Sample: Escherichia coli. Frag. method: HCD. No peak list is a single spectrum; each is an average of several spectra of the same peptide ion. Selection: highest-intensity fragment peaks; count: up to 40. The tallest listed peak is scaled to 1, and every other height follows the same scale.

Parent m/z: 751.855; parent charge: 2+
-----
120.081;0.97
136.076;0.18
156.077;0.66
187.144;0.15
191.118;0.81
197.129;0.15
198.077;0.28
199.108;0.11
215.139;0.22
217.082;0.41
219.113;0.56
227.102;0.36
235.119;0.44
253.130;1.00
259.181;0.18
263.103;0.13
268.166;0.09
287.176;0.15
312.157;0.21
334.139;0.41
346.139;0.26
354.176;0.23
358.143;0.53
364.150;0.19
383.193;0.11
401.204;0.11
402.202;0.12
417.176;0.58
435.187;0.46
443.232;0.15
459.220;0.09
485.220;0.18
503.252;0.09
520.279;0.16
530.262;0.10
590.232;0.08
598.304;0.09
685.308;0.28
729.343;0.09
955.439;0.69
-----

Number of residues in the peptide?
13 residues.

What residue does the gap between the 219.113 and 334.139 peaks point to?
Gap: 115.026 | Match: aspartate (D) | Residue mass: 115.027

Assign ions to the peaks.
* 156.08 = y1 +H
* 253.13 = y2 +P
* 354.18 = y3 +T
* 485.22 = y4 +M
* 598.30 = y5 +I
* 729.34 = y6 +M
* 955.44 = y8 +PE
* 219.11 = b2 +AF
* 334.14 = b3 +D
* 435.19 = b4 +T
* 235.12 = y2-H2O
* 417.18 = b4-H2O
* 530.26 = b5-H2O
* 191.12 = a2
* 187.14 = internal TL-CO
* 197.13 = internal TL-H2O
* 199.11 = internal TP
* 215.14 = internal TL
* 217.08 = internal DT
* 227.10 = internal PE
* 263.10 = internal FD
* 346.14 = internal FDT-H2O
* 358.14 = internal PEM
* 364.15 = internal FDT
* 443.23 = internal IMTP
* 120.08 = immonium F

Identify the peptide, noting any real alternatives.
AFDTLPEMIMTPH
Conf.: very high

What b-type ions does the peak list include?
b2, b3 and b4.

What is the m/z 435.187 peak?
The ion b4 accounts for m/z 435.187: the first 4 residues (AFDT), charge 1+.